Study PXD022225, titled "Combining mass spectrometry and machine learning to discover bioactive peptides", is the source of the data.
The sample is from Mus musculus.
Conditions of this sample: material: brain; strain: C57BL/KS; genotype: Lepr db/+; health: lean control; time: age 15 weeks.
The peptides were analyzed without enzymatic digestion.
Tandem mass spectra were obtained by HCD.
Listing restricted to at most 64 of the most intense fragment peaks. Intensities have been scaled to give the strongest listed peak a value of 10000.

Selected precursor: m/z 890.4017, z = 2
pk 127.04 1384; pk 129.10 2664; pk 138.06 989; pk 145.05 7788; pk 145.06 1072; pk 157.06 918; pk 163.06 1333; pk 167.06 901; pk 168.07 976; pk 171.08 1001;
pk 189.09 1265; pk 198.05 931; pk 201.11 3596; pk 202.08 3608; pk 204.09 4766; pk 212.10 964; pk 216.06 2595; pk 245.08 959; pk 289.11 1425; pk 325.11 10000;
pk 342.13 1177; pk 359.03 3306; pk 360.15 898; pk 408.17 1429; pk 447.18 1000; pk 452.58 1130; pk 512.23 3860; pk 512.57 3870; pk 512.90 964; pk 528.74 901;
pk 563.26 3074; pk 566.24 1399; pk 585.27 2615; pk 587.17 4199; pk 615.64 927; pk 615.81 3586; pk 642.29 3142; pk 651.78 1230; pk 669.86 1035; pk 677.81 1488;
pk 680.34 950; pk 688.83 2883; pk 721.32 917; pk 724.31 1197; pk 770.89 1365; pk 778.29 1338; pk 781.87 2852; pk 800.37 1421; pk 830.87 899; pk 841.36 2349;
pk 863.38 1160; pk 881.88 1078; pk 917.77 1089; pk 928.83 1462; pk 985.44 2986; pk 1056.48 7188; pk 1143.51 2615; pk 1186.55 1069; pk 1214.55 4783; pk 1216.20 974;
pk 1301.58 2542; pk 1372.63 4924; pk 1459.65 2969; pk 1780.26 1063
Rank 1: AGDRGQTNNAASASASNST (99%)
Mods: none | Calculated monoisotopic mass: 1778.7779 Da | Precursor error: +6.1 ppm | Species: Mus musculus | Measured neutral mass: 1778.789 Da | Order taken from the database: A1-Q6, T7-N8, N9-A10, N17-S18
Identified fragments:
mz,ion
1056.48,b_11
1372.63,b_15
1214.55,b_13
642.29,b_14-H2O²⁺
563.26,b_12-H2O²⁺
985.44,b_10
1459.65,b_16
585.27,b_6
1143.51,b_12
1301.58,b_14
677.81,b_15-H2O²⁺
408.17,y_4
289.11,internal SNS
800.37,b_8
566.24,y_6
189.09,y_2-H2O
724.31,y_8
881.88,prec-NH3²⁺
1186.55,a_13
721.32,b_16-H2O²⁺
528.74,b_11²⁺
830.87,b_18²⁺
360.15,internal SASN